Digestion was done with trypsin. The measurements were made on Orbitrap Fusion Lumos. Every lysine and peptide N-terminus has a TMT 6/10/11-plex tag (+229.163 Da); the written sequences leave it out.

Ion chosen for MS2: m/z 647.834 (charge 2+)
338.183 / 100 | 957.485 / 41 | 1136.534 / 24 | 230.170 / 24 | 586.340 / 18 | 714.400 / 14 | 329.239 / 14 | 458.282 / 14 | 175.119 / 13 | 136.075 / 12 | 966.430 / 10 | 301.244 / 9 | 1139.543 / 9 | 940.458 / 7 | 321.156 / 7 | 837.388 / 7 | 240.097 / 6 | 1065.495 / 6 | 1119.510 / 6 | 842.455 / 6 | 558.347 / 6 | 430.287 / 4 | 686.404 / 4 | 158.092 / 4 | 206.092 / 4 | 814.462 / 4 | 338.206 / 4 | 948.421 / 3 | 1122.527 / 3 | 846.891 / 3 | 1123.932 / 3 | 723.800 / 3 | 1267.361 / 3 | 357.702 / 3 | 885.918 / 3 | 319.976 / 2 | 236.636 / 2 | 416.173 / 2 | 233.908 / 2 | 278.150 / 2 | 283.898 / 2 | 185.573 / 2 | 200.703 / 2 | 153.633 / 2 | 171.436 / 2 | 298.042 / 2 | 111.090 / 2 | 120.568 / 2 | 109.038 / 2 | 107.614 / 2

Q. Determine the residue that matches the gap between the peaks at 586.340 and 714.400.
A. The two peaks differ by 128.060; this matches glutamine (Q), residue mass 128.059.

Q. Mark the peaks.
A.
- 338.183: y2
- 957.485: b6
- 230.170: cleaved tag
- 586.340: b3
- 714.400: b4
- 329.239: b1
- 458.282: b2
- 175.119: y1
- 136.075: immonium Y
- 966.430: y7
- 301.244: a1
- 940.458: b6-NH3
- 321.156: y2-NH3
- 837.388: y6
- 842.455: b5
- 558.347: a3
- 430.287: a2
- 686.404: a4
- 158.092: y1-NH3
- 814.462: a5
- 948.421: y7-H2O

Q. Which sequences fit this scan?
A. VEQQQDYR
Estimated probability: 99%

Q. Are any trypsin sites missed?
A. No site was missed.

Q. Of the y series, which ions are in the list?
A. y1, y2, y6 and y7.

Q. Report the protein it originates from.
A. Afadin (AFDN, A0A8C0RDW1), residues 579 to 586.

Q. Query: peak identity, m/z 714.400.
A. m/z 714.400 represents b4, namely the first 4 residues (VEQQ), charge 1+.